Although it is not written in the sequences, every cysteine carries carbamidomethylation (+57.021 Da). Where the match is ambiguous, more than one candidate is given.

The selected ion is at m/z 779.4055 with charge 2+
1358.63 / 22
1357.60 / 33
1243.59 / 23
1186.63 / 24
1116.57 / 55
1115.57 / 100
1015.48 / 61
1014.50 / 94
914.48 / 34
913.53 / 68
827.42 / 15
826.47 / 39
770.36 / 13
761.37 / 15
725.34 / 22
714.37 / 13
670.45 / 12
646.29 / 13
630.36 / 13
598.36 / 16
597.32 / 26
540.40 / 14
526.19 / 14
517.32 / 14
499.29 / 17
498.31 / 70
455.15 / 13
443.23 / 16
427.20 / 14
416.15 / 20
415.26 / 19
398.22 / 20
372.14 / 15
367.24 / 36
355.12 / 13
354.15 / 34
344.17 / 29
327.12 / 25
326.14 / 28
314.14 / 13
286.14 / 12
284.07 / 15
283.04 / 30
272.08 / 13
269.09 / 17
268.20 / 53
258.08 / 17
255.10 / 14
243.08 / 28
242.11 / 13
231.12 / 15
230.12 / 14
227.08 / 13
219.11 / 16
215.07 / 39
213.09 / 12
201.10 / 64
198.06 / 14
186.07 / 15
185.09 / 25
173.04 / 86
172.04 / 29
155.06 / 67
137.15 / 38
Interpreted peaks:
* 155.06 = y1 +K(+8)
* 268.20 = y2 +I
* 367.24 = y3 +V
* 498.31 = y4 +M
* 597.32 = y5 +V
* 725.34 = y6 +Q
* 826.47 = y7 +T
* 913.53 = y8 +S
* 1014.50 = y9 +T
* 1115.57 = y10 +T
* 1186.63 = y11 +A
* 1243.59 = y12 +G
* 1357.60 = y14 +GG
* 201.10 = b2 +AE
* 258.08 = b3 +G
* 372.14 = b5 +GG
* 443.23 = b6 +A
* 137.15 = y1-H2O
* 670.45 = y14-H2O++
* 354.15 = b5-H2O
* 526.19 = b7-H2O
* 173.04 = a2
* 230.12 = a3
* 344.17 = a5
* 415.26 = a6
* 770.36 = precursor-H2O++
* 499.29 = y4 isotope
* 827.42 = y7 isotope
* 914.48 = y8 isotope
* 1015.48 = y9 isotope
* 1116.57 = y10 isotope
* 1358.63 = y14 isotope
Top hit: AEGGGATTSTQVMVIK(+8) (confident)
Formula: C58[13C]6H112N16[15N]2O24S; Error: +0.3 ppm; Source protein: Methyl-CpG-binding protein 2 (MECP2, P51608); Taxon: Homo sapiens; Residues whose order the peaks leave open: A1-E2

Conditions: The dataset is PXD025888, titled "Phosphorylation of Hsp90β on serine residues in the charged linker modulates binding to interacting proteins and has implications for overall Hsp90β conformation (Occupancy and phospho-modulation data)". The sample material stems from Homo sapiens. What were the spectra measured on? Orbitrap Fusion. Low-resolution MS/MS; allow 0.5 m/z on fragment masses.